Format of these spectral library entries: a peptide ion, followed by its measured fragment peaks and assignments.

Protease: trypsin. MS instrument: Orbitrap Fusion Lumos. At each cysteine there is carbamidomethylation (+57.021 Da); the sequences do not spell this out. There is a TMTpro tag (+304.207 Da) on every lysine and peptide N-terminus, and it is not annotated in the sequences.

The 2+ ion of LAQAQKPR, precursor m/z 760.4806
226.811/9
226.827/28
232.176/2
233.180/4
272.172/4 y2
299.061/3
305.214/6 cleaved tag
331.020/2
352.740/2
359.029/2
388.292/2
390.304/5 a1
405.529/2
418.297/12 b1
477.001/3
489.336/7 b2
594.721/2
595.713/2
617.395/5 b3
624.901/4 b6^2
634.104/2
672.407/2
682.432/3
688.431/3 b4
704.474/2 y3
730.468/3
739.473/2
745.334/2
751.969/20 precursor-NH3^2
816.490/2 b5
832.528/3 y4
903.573/5 y5
1019.988/2
1031.626/9 y6
1102.663/14 y7
1215.753/3
1248.791/2 b6
1287.785/7
1341.802/6
1342.799/9
1358.820/45
1359.820/100
1363.831/25
1388.820/5
How sure: very strong, 99%

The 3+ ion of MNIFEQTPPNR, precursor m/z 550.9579
120.081/62 Imm-F
175.119/7 y1
212.103/6 int PN
221.084/6
225.042/6
226.826/17
239.094/17
242.137/14 y4^2
249.123/6 int FE-CO
277.118/7 int FE
299.061/6
305.213/5 cleaved tag
326.182/6
327.166/6 int QTP
332.195/3
348.257/3
369.122/3
369.186/7 y3-NH3
370.122/6
386.214/25 y3
408.261/3 a1
423.234/7
436.254/24 b1
449.215/3
451.320/10
465.256/3 y4-H2O
466.240/21 y4-NH3
483.267/87 y4
522.304/8 a2
523.262/2
539.314/4
540.288/8
549.295/9
584.314/27 y5
635.387/34 a3
647.368/4
652.397/4
662.376/5
663.382/100 b3
677.335/4
677.416/4
694.362/11 y6-H2O
695.347/12 y6-NH3
712.373/26 y6
718.406/3
723.436/3
745.340/1
745.879/1
782.455/6 a4
793.423/2 b4-NH3
794.472/3
797.388/2
806.380/5
809.446/2
810.449/22 b4
823.404/13 y7-H2O
824.393/3 y7-NH3
841.414/30 y7
841.510/2
911.501/2 a5
939.492/14 b5
970.473/3 y8-H2O
988.481/10 y8
1067.549/1 b6
How sure: very strong, 99%

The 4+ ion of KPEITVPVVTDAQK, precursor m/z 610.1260
201.087/6
217.081/6
221.084/7
226.813/22
226.829/32
233.180/7
239.094/15
285.009/11
294.687/20
299.061/14
305.214/11 cleaved tag
319.702/11
351.228/8
355.069/75
369.261/7 b1^2
386.748/15
387.249/15
392.246/9
415.035/10
418.994/8
420.241/33
451.270/8
451.319/63 y1
467.297/10
482.309/23 b3^2
491.315/49
538.850/10 b4^2
539.353/13 b4^2 iso1
562.354/11 y2-NH3
579.377/21 y2
580.372/34 b5-H2O^2
589.374/52 b5^2
589.646/10
624.911/14
629.903/15 b6-H2O^2
630.407/17 b6-H2O^2 iso1
638.397/89
638.909/65 b6^2
639.409/100 b6^2 iso1
701.451/28
733.443/12
736.968/12 b8^2
737.463/24
749.429/8
765.440/11 y4
766.453/27
772.488/17
800.497/62
803.402/6
835.485/5
846.525/9
865.522/10
866.489/7 y5
901.529/29
915.532/4
974.587/5
994.567/5
1000.597/7
1042.570/6
1058.595/54
1059.596/65
1063.612/20
1064.614/24 y7
1065.613/29 y7 iso1
How sure: very strong, 99%

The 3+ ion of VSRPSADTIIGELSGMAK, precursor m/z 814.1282
226.813/19
226.830/20
232.177/6
233.180/11
305.214/13 cleaved tag
324.211/5 b3^2
388.288/6
404.282/6 b1
418.299/6
451.320/52 y1
483.274/5
509.286/51 b7^2
522.357/45 y2
538.350/5
559.810/24 b8^2
564.406/6
580.339/5
594.337/6
602.353/20
615.858/6
616.351/40 b9^2
653.399/18 y3
658.895/6
665.453/7
672.893/37 b10^2
701.404/30 b11^2
710.418/45 y4
747.433/7
751.927/25
765.925/100 b12^2
769.491/9
797.450/56 y5
808.459/18 precursor-NH3^3
818.483/12
822.468/35 b13^2
865.984/21 b14^2
875.025/11
885.489/12 b15-H2O^2
894.495/20 b15^2
910.536/15 y6
946.017/5
960.009/8 b16^2
995.534/6 b17^2
1017.562/15 b7
1039.577/5 y7
1068.581/8
1094.578/9
1096.599/24 y8
1105.105/8
1118.617/8 b8
1131.621/10
1140.120/40
1140.621/90
1203.700/9 a9
1209.682/9 y9
1231.696/15 b9
1316.777/9 a10
1344.783/7 b10
1401.809/6 b11
1423.819/8 y11
1466.683/19
1530.842/14 b12
2118.100/8
2120.083/11
How sure: very strong, 99%

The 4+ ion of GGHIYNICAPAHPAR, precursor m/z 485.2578
110.071/67 Imm-H
136.076/21 Imm-Y
157.169/33
175.119/21 y1
200.139/11
226.813/17
226.829/26
240.637/11 y4^2
264.664/54
278.113/27 int YN
278.161/6
278.662/62 b3^2
305.214/8 cleaved tag
306.156/9 int PAH
321.206/9
324.682/17 y6^2
326.182/12 y3-NH3
335.203/33 b4^2
343.209/81 y3
388.288/6
391.198/6 int IYN
416.735/22 b5^2
419.257/64 b2
451.321/17
459.760/16
473.757/100 b6^2
480.268/24 y4
516.302/11
519.347/7
528.322/24 a3
530.299/30 b7^2
551.304/18 y5
556.316/86 b3
564.810/13
590.810/5
600.328/7
610.314/8 b8^2
631.330/4 y6-NH3
645.832/6 b9^2
647.378/4
648.357/91 y6
665.412/3
669.399/15 b4
719.394/30 y7
740.458/5
745.469/4
780.459/6
781.456/6
782.456/9
785.467/31
787.468/14
808.487/8
809.494/12
810.485/8
813.499/34
815.504/14
832.463/5 b5
879.424/35 y8
992.511/6 y9
1156.195/4
1408.833/3
How sure: very strong, 99%